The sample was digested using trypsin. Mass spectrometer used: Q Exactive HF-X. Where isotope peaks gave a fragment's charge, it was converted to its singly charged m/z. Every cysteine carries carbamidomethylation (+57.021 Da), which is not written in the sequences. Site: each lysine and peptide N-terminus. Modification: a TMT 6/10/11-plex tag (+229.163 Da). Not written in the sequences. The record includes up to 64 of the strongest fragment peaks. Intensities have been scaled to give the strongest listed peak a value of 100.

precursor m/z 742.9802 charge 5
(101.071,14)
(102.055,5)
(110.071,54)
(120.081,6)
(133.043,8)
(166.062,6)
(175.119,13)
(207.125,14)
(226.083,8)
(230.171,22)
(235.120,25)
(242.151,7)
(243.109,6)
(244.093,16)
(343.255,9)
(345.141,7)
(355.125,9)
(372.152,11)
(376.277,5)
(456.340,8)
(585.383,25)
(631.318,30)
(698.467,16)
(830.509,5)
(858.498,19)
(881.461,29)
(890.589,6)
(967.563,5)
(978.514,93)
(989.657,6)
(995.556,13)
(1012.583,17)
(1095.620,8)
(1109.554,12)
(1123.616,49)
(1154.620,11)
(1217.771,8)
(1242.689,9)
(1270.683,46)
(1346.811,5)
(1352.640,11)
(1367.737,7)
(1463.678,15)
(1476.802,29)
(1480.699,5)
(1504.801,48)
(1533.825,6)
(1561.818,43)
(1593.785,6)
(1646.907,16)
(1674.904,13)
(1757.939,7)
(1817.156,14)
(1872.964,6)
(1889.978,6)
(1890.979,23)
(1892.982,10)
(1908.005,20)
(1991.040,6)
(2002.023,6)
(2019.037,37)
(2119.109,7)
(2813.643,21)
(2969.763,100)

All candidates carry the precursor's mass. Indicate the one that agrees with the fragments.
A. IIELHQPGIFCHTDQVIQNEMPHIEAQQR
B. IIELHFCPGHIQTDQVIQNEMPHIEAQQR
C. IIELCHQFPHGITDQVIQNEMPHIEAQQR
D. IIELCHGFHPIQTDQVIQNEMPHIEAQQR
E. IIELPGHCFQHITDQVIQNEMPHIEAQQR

Best fit: C
Count the b and y ions that match: 15 for A, 15 for B, 22 for C, 17 for D and 16 for E.

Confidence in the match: 99%
Peak annotations: {"101.071": "Q immonium", "102.055": "E immonium", "110.071": "H immonium", "120.081": "F immonium", "133.043": "C(cam) immonium", "175.119": "y1", "207.125": "internal PH-CO", "230.171": "intact tag", "235.120": "internal PH", "242.151": "internal IQ", "243.109": "internal QN", "244.093": "internal DQ", "343.255": "b1", "345.141": "internal TDQ", "372.152": "internal QNE", "456.340": "b2", "585.383": "b3", "631.318": "y5", "698.467": "b4", "858.498": "b5", "881.461": "y7", "967.563": "a6", "978.514": "y8", "995.556": "b6", "1095.620": "a7", "1109.554": "y9", "1123.616": "b7", "1242.689": "a8", "1270.683": "b8", "1352.640": "y11", "1367.737": "b9", "1463.678": "y12-NH3", "1476.802": "a10", "1480.699": "y12", "1504.801": "b10", "1533.825": "a11", "1561.818": "b11", "1593.785": "y13", "1646.907": "a12", "1674.904": "b12", "1757.939": "b13-H2O", "1872.964": "b14-H2O", "1890.979": "b14", "1991.040": "a15", "2002.023": "b15-NH3", "2019.037": "b15"}